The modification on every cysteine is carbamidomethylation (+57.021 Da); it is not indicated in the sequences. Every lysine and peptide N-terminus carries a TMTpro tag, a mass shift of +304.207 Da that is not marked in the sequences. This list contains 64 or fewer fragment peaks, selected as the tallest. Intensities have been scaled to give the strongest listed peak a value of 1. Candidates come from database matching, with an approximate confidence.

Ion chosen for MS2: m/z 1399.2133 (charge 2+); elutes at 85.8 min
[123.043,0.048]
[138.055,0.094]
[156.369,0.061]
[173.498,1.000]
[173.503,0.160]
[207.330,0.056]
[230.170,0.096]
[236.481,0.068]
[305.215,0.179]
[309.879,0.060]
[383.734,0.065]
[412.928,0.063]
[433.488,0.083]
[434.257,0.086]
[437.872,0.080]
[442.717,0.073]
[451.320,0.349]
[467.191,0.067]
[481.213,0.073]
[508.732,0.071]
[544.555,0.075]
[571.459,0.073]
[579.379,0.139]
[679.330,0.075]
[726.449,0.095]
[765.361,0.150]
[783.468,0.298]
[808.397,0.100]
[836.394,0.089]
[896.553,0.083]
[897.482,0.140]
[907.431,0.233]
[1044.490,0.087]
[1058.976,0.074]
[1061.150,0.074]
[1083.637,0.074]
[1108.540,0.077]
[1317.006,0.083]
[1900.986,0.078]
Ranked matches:
- EDESAAHQATEIEWLGFQK (confidence 0.99)
Calculated monoisotopic mass: 2796.4216 Da
Precursor mass error: -3.4 ppm
Share of listed intensity explained: 38%
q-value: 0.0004
Protein: Ermin (Ermn, Q5RJL0)
Location: 142-160
Species: Rattus norvegicus
Residues whose order the peaks leave open: D2-S4, Q8-W14
Assigned peaks: 305.215 is intact tag, 434.257 is b(1)+, 451.320 is y(1)+, 579.379 is y(2)+, 726.449 is y(3)+, 765.361 is b(4)+, 783.468 is y(4)+, 808.397 is a(5)+, 836.394 is b(5)+, 896.553 is y(5)+, 907.431 is b(6)+, 1044.490 is b(7)+

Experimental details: The biological material was derived from Rattus norvegicus. Conditions of this sample: material: whole brain. The sample was digested using trypsin. Precursors were fragmented using HCD; instrument: Orbitrap Fusion.